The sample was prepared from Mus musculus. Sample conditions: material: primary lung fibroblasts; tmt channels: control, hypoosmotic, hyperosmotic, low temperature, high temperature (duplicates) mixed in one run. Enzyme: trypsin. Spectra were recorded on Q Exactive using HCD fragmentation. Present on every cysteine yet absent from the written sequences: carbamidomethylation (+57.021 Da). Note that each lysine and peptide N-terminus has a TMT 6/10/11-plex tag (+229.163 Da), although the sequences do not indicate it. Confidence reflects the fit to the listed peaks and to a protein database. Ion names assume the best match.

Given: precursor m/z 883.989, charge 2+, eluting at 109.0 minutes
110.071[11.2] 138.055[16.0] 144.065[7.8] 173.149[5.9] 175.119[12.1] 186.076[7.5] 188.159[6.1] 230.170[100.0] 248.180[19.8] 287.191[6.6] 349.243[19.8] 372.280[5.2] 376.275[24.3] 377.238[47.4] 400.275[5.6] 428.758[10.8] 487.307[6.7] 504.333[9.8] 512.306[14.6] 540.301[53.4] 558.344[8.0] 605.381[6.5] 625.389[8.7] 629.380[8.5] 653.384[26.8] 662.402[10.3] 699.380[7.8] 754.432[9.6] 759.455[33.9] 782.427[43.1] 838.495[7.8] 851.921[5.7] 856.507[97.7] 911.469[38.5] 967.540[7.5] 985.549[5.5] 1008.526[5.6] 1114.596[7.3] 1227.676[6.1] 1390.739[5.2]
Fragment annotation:
- cleaved tag, 230.170
- a_1, 349.243
- y_1, 376.275
- b_1, 377.238
- y_6^2, 428.758
- y_2-NH3, 487.307
- y_2, 504.333
- a_2, 512.306
- b_2, 540.301
- y_3, 605.381
- a_3, 625.389
- b_3, 653.384
- y_4, 662.402
- a_4, 754.432
- y_5, 759.455
- b_4, 782.427
- y_6-H2O, 838.495
- y_6, 856.507
- b_5, 911.469
- y_7-H2O, 967.540
- y_7, 985.549
- b_6, 1008.526
- y_8, 1114.596
- y_9, 1227.676
- y_10, 1390.739
Best candidate: FYIEEPPGTQK
Certainty: almost certain
Lower-ranked matches: none close
PTMs: only the fixed ones; Calculated mass: 1765.9656 Da; Explained intensity: 82%; Bonds covered: 10 of 10; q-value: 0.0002; Protein's organism: Mus musculus; Precursor neutral mass: 1765.963 Da; Residues whose order the peaks leave open: none